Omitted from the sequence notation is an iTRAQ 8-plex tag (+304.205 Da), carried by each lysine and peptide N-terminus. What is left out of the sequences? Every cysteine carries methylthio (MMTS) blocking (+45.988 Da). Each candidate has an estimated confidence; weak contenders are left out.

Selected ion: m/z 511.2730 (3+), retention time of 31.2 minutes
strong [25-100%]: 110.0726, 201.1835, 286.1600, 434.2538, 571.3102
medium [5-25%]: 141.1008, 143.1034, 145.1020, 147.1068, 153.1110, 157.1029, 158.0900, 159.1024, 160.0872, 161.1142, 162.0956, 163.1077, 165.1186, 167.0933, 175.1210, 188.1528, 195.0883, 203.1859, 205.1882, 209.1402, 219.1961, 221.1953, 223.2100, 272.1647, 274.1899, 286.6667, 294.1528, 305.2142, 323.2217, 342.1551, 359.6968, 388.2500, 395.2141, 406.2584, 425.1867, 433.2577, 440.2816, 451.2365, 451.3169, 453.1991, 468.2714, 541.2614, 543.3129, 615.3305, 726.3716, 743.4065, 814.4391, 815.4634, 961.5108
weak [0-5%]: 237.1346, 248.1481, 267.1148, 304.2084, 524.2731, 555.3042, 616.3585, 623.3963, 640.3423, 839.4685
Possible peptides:
  EHFAQFGHVR - 99%
Modifications: only the fixed ones
Chemical formula: C63[13C]7H102N21[15N]O17
Theoretical neutral mass: 1530.7998 Da
Matched intensity: 58%
Backbone bonds with an ion: 8 of 9
Taxon: Homo sapiens
Stretches of unproven order: G7-H8
Peak identities: 110.0726 is immonium H; 158.0900 is y1-NH3+; 167.0933 is internal GH-CO; 175.1210 is y1+; 195.0883 is internal GH; 209.1402 is internal HV-CO; 237.1346 is internal HV; 274.1899 is y2+; 286.1600 is b2++; 305.2142 is whole tag; 359.6968 is b3++; 395.2141 is b4++; 406.2584 is a1+; 434.2538 is b1+; 451.2365 is y4-NH3+; 468.2714 is y4+; 524.2731 is b6-NH3++; 541.2614 is y9-NH3++; 543.3129 is a2+; 571.3102 is b2+; 615.3305 is y5+; 726.3716 is y6-NH3+; 743.4065 is y6+; 814.4391 is y7+; 961.5108 is y8+

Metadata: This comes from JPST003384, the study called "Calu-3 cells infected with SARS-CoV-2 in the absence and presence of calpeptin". Source species: Homo sapiens. Recorded for this sample: strain: Calu-3; material: cells. The enzyme used for digestion was trypsin. The experiment used TripleTOF 5600 as its mass spectrometer.